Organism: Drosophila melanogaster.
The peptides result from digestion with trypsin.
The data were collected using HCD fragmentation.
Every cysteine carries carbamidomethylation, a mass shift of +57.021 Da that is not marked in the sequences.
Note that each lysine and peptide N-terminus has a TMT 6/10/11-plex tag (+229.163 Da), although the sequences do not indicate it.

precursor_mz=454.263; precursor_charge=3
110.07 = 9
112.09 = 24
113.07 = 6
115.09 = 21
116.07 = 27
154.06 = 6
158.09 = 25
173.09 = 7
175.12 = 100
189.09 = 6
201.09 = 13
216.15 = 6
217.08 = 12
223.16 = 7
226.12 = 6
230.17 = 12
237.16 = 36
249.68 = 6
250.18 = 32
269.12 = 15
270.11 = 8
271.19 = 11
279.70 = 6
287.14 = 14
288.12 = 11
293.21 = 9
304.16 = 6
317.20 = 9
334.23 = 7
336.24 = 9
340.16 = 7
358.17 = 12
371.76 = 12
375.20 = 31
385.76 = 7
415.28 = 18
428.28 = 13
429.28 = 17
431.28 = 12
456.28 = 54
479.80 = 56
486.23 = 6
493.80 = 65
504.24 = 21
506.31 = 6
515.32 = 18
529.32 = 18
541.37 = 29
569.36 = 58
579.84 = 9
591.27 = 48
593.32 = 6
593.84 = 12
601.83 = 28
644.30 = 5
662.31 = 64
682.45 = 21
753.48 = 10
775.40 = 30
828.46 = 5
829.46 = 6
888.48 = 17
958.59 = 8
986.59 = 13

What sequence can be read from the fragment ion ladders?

Precursor m/z = 454.263, charge = 3+, neutral mass = 1359.767 Da.

The y series goes from the C-terminus, and its starting value is water plus a proton (19.018):
y1 175.12: +156.10 = R
y2 304.16: +129.04 = E
y3 375.20: +71.04 = A
y4 504.24: +129.04 = E
y5 591.27: +87.03 = S
y6 662.31: +71.04 = A
y7 775.40: +113.09 = L/I
y8 888.48: +113.08 = L/I
Remaining mass between the last y ion and MH+: 472.29 = a mass that would fit R + S, after taking off the terminal +229.16

In the b series, reading runs from the N-terminus and begins at a proton (1.007):
b1 317.20: +316.19 = S with the terminal +229.16
b? 986.59: +669.39 = a stretch that the mass alone does not identify
How far from the last b ion to MH+ minus water? 356.17 = a stretch that the mass alone does not identify

Joining the ladders at b 317.20 and y 888.48: 156.10 = R

The spectrum is assigned to SRILASEAER, calculated mass 1359.767 Da. The steps do not tell L from I, so the letters chosen there are not shown by the ladders.

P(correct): 99%
Ions assigned: y(1) (175.12), y(2) (304.16), y(3) (375.20), y(4) (504.24), y(5) (591.27), y(6) (662.31), y(7) (775.40), y(8) (888.48), b(1) (317.20), b(2)^2 (237.16), b(5)^2 (385.76), b(6)^2 (429.28), b(7) (986.59), b(7)^2 (493.80), b(8)^2 (529.32), b(9)^2 (593.84), y(1)-NH3 (158.09), y(2)-NH3 (287.14), y(3)-NH3 (358.17), y(4)-H2O (486.23), y(6)-H2O (644.30), b(2)-NH3 (456.28), b(3)-NH3 (569.36), b(4)-NH3 (682.45), b(5)-NH3 (753.48), a(7) (958.59), internal EA-CO (173.09), internal SE-CO (189.09), internal EA (201.09), internal SE (217.08), internal ASE-H2O (270.11), internal ASE (288.12), imm R-NH3 (112.09), cleaved tag (230.17)